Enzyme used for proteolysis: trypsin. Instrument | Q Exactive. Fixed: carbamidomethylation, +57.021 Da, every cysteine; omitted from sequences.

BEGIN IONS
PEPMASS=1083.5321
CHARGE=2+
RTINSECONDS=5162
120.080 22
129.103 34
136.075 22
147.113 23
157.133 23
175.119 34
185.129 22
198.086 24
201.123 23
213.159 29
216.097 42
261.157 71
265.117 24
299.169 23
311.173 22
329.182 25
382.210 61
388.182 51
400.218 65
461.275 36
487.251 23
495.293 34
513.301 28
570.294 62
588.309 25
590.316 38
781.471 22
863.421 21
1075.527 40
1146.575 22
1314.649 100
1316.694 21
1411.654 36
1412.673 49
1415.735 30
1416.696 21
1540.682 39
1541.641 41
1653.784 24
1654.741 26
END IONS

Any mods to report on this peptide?
No, none.

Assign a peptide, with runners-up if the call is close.
AINTLLEGSSDTTSWETVGGK (secure, 99%)

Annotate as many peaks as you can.
129.103 y1-H2O | 147.113 y1 | 157.133 a2 | 185.129 b2 | 261.157 y3 | 299.169 b3 | 311.173 internal INT-H2O | 329.182 internal INT | 382.210 b4-H2O | 400.218 b4 | 461.275 y5 | 495.293 b5-H2O | 513.301 b5 | 590.316 y6 | 863.421 y8 | 1411.654 y14 | 1540.682 y15 | 1653.784 y16

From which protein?
Ubiquitin-associated protein 2 (Ubap2, A0A0G2JYI7), residues 103 to 123.